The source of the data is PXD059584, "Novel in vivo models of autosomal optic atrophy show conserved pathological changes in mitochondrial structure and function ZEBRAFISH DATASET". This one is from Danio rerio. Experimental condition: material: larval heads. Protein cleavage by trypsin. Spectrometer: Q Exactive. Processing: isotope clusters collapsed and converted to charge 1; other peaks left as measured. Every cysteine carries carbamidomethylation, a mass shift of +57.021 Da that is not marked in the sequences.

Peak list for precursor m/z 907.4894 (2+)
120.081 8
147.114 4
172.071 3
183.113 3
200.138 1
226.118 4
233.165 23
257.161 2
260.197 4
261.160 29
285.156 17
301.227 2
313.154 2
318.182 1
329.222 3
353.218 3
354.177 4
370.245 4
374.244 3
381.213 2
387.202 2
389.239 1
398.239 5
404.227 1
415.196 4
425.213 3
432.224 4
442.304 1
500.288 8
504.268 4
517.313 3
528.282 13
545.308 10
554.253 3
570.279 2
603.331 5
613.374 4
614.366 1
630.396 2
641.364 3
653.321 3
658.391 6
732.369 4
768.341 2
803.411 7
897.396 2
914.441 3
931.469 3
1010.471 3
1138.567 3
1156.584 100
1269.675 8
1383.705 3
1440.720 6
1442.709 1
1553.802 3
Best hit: IFIGNLPQQAEVDELK
P(correct): 0.99
Runners-up: none close
Elemental formula: C82H132N20O26 | Theoretical neutral mass: 1812.9622 Da | Matched intensity: 86% | Backbone bonds with an ion: 13 of 15 | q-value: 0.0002 | From protein: RNA-binding motif protein 4.3 (rbm4.3, Q6NXC1) | Residues: 4-19 | Precursor neutral mass: 1812.964 Da
What each peak is: y1 147.11, y2 260.20, y3 389.24, y4 504.27, y5 603.33, y6 732.37, y7 803.41, y8 931.47, y10 1156.58, y11 1269.68, y12 1383.71, y13 1440.72, y14 1553.80, b2 261.16, b3 374.24, b5 545.31, b6 658.39, y8-17 914.44, y10-18 1138.57, y10-17(2+) 570.28, b5-17 528.28, b6-17 641.36, a2 233.17, a5 517.31, a6 630.40, internal-GN 172.07, internal-PQ 226.12, internal-IGN 285.16, internal-FIG 318.18, internal-PQQ 354.18, internal-IGNL 398.24, internal-PQQA 425.21, internal-FIGN 432.22, internal-PQQAE 554.25, internal-PQQAEV 653.32, immonium F 120.08